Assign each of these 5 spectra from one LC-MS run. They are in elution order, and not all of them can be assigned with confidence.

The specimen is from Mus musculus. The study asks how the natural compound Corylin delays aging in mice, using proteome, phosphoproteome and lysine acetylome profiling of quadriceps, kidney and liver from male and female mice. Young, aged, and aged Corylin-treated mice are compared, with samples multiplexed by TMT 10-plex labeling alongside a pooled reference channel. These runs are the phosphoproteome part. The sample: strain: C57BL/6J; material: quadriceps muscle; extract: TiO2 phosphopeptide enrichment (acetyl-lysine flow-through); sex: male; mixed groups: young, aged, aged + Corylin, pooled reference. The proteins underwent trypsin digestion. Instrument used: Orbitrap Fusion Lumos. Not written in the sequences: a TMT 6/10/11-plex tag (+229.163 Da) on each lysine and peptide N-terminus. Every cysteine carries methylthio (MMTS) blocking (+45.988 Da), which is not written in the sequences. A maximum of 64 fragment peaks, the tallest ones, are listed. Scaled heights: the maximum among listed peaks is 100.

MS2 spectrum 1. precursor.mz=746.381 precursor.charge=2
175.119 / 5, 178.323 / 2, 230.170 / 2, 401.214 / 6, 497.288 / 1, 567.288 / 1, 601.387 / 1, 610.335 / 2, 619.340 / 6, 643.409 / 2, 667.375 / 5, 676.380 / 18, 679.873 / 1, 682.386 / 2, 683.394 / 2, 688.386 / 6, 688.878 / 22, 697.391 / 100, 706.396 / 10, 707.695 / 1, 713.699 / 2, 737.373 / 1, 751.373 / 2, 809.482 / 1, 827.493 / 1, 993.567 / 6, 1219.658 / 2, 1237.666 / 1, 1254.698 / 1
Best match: SAVRPSPS(ph)PER (confidence 90%)
Share of listed intensity explained: 62%
Bond coverage: 4 of 10
Interpreted peaks:
175.119 / 5 = y1, 178.323 / 2 = unknown, 230.170 / 2 = tag ion, 401.214 / 6 = y3, 497.288 / 1 = b8-H3PO4^2+, 567.288 / 1 = y5-H3PO4, 601.387 / 1 = unknown, 610.335 / 2 = b10-H3PO4^2+, 619.340 / 6 = unknown, 643.409 / 2 = b4, 667.375 / 5 = unknown, 676.380 / 18 = unknown, 679.873 / 1 = unknown, 682.386 / 2 = unknown, 683.394 / 2 = unknown, 688.386 / 6 = unknown, 688.878 / 22 = unknown, 697.391 / 100 = precursor-H3PO4^2+, 706.396 / 10 = unknown, 707.695 / 1 = unknown, 713.699 / 2 = unknown, 737.373 / 1 = precursor-H2O^2+, 751.373 / 2 = y7-H3PO4, 809.482 / 1 = b6-H2O, 827.493 / 1 = b6, 993.567 / 6 = b8-H3PO4, 1219.658 / 2 = b10-H3PO4, 1237.666 / 1 = unknown, 1254.698 / 1 = unknown

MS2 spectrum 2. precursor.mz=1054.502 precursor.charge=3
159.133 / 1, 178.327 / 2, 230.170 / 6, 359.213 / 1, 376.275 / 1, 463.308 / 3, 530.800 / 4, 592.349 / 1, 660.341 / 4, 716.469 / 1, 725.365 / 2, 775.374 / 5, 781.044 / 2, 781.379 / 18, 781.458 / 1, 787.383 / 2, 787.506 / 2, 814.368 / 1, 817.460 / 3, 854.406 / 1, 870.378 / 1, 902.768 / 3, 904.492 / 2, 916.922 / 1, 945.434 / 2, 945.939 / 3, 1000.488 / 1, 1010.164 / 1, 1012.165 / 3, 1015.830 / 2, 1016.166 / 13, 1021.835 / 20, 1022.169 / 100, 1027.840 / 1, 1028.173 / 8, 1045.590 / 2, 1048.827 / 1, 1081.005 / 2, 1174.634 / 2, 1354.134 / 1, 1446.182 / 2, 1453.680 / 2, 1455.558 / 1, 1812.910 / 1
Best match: EKAEEEGGS(ph)EEEGSDRSPQESK (confidence 80%); or EKAEEEGGSEEEGS(ph)DRSPQESK (confidence 5%)
The fragments leave the site open.
Interpreted peaks (best match):
159.133 / 1 = unknown, 178.327 / 2 = unknown, 230.170 / 6 = tag ion, 359.213 / 1 = b1, 376.275 / 1 = y1, 463.308 / 3 = y2, 530.800 / 4 = y7^2+, 592.349 / 1 = y3, 660.341 / 4 = y10^2+, 716.469 / 1 = b2, 725.365 / 2 = unknown, 775.374 / 5 = unknown, 781.044 / 2 = unknown, 781.379 / 18 = unknown, 781.458 / 1 = unknown, 787.383 / 2 = unknown, 787.506 / 2 = b3, 814.368 / 1 = unknown, 817.460 / 3 = y5, 854.406 / 1 = unknown, 870.378 / 1 = unknown, 902.768 / 3 = unknown, 904.492 / 2 = y6, 916.922 / 1 = y15-H3PO4^2+, 945.434 / 2 = y16-H3PO4^2+, 945.939 / 3 = y16-H3PO4^2+ isotope, 1000.488 / 1 = unknown, 1010.164 / 1 = unknown, 1012.165 / 3 = unknown, 1015.830 / 2 = unknown, 1016.166 / 13 = unknown, 1021.835 / 20 = precursor-H3PO4^3+, 1022.169 / 100 = unknown, 1027.840 / 1 = unknown, 1028.173 / 8 = unknown, 1045.590 / 2 = b5, 1048.827 / 1 = precursor-NH3^3+, 1081.005 / 2 = unknown, 1174.634 / 2 = b6, 1354.134 / 1 = unknown, 1446.182 / 2 = unknown, 1453.680 / 2 = unknown, 1455.558 / 1 = unknown, 1812.910 / 1 = unknown

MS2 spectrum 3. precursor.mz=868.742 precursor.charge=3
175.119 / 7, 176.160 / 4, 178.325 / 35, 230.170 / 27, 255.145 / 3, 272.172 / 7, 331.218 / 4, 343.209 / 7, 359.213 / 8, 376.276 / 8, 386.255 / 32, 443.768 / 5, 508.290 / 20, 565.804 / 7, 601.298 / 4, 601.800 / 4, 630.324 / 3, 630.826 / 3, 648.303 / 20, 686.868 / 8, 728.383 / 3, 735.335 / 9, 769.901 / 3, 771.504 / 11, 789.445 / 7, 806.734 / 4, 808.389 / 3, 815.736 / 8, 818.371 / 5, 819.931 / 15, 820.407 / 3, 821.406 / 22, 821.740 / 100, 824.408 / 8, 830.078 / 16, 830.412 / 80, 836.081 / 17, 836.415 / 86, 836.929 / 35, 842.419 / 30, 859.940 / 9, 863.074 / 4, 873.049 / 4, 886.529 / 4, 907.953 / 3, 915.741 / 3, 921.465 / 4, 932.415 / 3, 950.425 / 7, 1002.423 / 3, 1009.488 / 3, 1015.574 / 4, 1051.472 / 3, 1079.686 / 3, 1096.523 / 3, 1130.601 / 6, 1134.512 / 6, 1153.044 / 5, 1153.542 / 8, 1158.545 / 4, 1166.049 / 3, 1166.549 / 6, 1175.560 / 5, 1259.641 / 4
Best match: ESSDSTNTT(ph)IEDEDAKAPR (confidence 98%)
Share of listed intensity explained: 31%
Bond coverage: 14 of 18
Interpreted peaks:
175.119 / 7 = y1, 176.160 / 4 = unknown, 178.325 / 35 = unknown, 230.170 / 27 = tag ion, 255.145 / 3 = y2-NH3, 272.172 / 7 = y2, 331.218 / 4 = a1, 343.209 / 7 = y3, 359.213 / 8 = b1, 376.276 / 8 = unknown, 386.255 / 32 = y5^2+, 443.768 / 5 = y6^2+, 508.290 / 20 = y7^2+, 565.804 / 7 = y8^2+, 601.298 / 4 = unknown, 601.800 / 4 = unknown, 630.324 / 3 = y9^2+, 630.826 / 3 = y9^2+ isotope, 648.303 / 20 = b4, 686.868 / 8 = y10^2+, 728.383 / 3 = y11-H3PO4^2+, 735.335 / 9 = b5, 769.901 / 3 = unknown, 771.504 / 11 = y5, 789.445 / 7 = unknown, 806.734 / 4 = unknown, 808.389 / 3 = unknown, 815.736 / 8 = unknown, 818.371 / 5 = b6-H2O, 819.931 / 15 = unknown, 820.407 / 3 = unknown, 821.406 / 22 = unknown, 821.740 / 100 = unknown, 824.408 / 8 = unknown, 830.078 / 16 = unknown, 830.412 / 80 = unknown, 836.081 / 17 = precursor-H3PO4^3+, 836.415 / 86 = unknown, 836.929 / 35 = unknown, 842.419 / 30 = unknown, 859.940 / 9 = unknown, 863.074 / 4 = unknown, 873.049 / 4 = unknown, 886.529 / 4 = y6, 907.953 / 3 = unknown, 915.741 / 3 = unknown, 921.465 / 4 = unknown, 932.415 / 3 = b7-H2O, 950.425 / 7 = b7, 1002.423 / 3 = unknown, 1009.488 / 3 = unknown, 1015.574 / 4 = y7, 1051.472 / 3 = b8, 1079.686 / 3 = unknown, 1096.523 / 3 = unknown, 1130.601 / 6 = y8, 1134.512 / 6 = b9-H3PO4, 1153.044 / 5 = unknown, 1153.542 / 8 = unknown, 1158.545 / 4 = unknown, 1166.049 / 3 = unknown, 1166.549 / 6 = unknown, 1175.560 / 5 = unknown, 1259.641 / 4 = y9

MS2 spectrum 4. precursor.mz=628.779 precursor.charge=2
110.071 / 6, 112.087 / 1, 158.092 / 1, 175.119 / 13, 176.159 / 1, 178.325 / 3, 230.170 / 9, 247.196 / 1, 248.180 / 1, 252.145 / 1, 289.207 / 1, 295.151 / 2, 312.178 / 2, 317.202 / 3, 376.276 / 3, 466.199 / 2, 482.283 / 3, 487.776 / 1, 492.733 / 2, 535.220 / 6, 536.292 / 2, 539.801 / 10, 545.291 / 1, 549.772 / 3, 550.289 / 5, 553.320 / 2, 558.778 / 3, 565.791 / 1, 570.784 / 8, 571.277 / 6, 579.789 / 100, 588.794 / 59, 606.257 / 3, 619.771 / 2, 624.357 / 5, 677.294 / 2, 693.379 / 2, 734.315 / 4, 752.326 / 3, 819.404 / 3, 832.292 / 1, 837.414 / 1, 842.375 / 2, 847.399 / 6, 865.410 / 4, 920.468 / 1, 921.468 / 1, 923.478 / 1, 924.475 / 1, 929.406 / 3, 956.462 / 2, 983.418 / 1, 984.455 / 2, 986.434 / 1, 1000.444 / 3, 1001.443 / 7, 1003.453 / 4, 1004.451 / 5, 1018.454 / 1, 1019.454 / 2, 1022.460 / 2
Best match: SCS(ph)AAGLHR (confidence 99%)
Share of listed intensity explained: 55%
Bond coverage: 8 of 8
Interpreted peaks:
110.071 / 6 = immonium H, 112.087 / 1 = immonium R-NH3, 158.092 / 1 = y1-NH3, 175.119 / 13 = y1, 176.159 / 1 = unknown, 178.325 / 3 = unknown, 230.170 / 9 = tag ion, 247.196 / 1 = unknown, 248.180 / 1 = unknown, 252.145 / 1 = unknown, 289.207 / 1 = a1, 295.151 / 2 = y2-NH3, 312.178 / 2 = y2, 317.202 / 3 = b1, 376.276 / 3 = unknown, 466.199 / 2 = b2, 482.283 / 3 = y4, 487.776 / 1 = unknown, 492.733 / 2 = b8-H3PO4^2+, 535.220 / 6 = b3-H3PO4, 536.292 / 2 = y5-NH3, 539.801 / 10 = unknown, 545.291 / 1 = unknown, 549.772 / 3 = unknown, 550.289 / 5 = unknown, 553.320 / 2 = y5, 558.778 / 3 = unknown, 565.791 / 1 = unknown, 570.784 / 8 = unknown, 571.277 / 6 = unknown, 579.789 / 100 = precursor-H3PO4^2+, 588.794 / 59 = unknown, 606.257 / 3 = b4-H3PO4, 619.771 / 2 = precursor-H2O^2+, 624.357 / 5 = y6, 677.294 / 2 = b5-H3PO4, 693.379 / 2 = y7-H3PO4, 734.315 / 4 = b6-H3PO4, 752.326 / 3 = unknown, 819.404 / 3 = unknown, 832.292 / 1 = b6, 837.414 / 1 = unknown, 842.375 / 2 = y8-H3PO4, 847.399 / 6 = b7-H3PO4, 865.410 / 4 = unknown, 920.468 / 1 = unknown, 921.468 / 1 = unknown, 923.478 / 1 = unknown, 924.475 / 1 = unknown, 929.406 / 3 = unknown, 956.462 / 2 = unknown, 983.418 / 1 = unknown, 984.455 / 2 = b8-H3PO4, 986.434 / 1 = unknown, 1000.444 / 3 = unknown, 1001.443 / 7 = unknown, 1003.453 / 4 = unknown, 1004.451 / 5 = unknown, 1018.454 / 1 = unknown, 1019.454 / 2 = unknown, 1022.460 / 2 = unknown

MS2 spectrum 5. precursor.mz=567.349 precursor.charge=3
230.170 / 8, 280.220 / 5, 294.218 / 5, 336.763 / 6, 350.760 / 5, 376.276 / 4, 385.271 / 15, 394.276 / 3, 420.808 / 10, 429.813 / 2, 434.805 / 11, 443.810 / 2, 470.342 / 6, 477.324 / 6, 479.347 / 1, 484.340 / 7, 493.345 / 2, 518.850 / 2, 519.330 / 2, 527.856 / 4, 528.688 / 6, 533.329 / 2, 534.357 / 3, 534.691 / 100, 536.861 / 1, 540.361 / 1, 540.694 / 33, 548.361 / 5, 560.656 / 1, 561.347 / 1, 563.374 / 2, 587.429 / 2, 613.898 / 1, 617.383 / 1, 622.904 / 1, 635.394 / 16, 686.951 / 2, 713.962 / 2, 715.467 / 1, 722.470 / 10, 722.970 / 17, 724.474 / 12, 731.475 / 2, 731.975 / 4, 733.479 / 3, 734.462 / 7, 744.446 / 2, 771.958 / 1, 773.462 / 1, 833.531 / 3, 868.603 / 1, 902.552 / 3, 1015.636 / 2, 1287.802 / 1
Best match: KIS(ph)VVSATK (confidence 99%)
Share of listed intensity explained: 59%
Bond coverage: 8 of 8
Interpreted peaks:
230.170 / 8 = tag ion, 280.220 / 5 = unknown, 294.218 / 5 = b1^2+, 336.763 / 6 = unknown, 350.760 / 5 = b2^2+, 376.276 / 4 = y1, 385.271 / 15 = b3-H3PO4^2+, 394.276 / 3 = unknown, 420.808 / 10 = unknown, 429.813 / 2 = unknown, 434.805 / 11 = b4-H3PO4^2+, 443.810 / 2 = unknown, 470.342 / 6 = unknown, 477.324 / 6 = y2, 479.347 / 1 = unknown, 484.340 / 7 = b5-H3PO4^2+, 493.345 / 2 = unknown, 518.850 / 2 = unknown, 519.330 / 2 = unknown, 527.856 / 4 = b6-H3PO4^2+, 528.688 / 6 = unknown, 533.329 / 2 = b5^2+, 534.357 / 3 = unknown, 534.691 / 100 = precursor-H3PO4^3+, 536.861 / 1 = unknown, 540.361 / 1 = unknown, 540.694 / 33 = unknown, 548.361 / 5 = y3, 560.656 / 1 = unknown, 561.347 / 1 = precursor-H2O^3+, 563.374 / 2 = b7-H3PO4^2+, 587.429 / 2 = b1, 613.898 / 1 = b8-H3PO4^2+, 617.383 / 1 = y4-H2O, 622.904 / 1 = unknown, 635.394 / 16 = y4, 686.951 / 2 = unknown, 713.962 / 2 = unknown, 715.467 / 1 = unknown, 722.470 / 10 = unknown, 722.970 / 17 = unknown, 724.474 / 12 = unknown, 731.475 / 2 = unknown, 731.975 / 4 = unknown, 733.479 / 3 = unknown, 734.462 / 7 = y5, 744.446 / 2 = unknown, 771.958 / 1 = unknown, 773.462 / 1 = unknown, 833.531 / 3 = y6, 868.603 / 1 = b4-H3PO4, 902.552 / 3 = y7-H3PO4, 1015.636 / 2 = y8-H3PO4, 1287.802 / 1 = unknown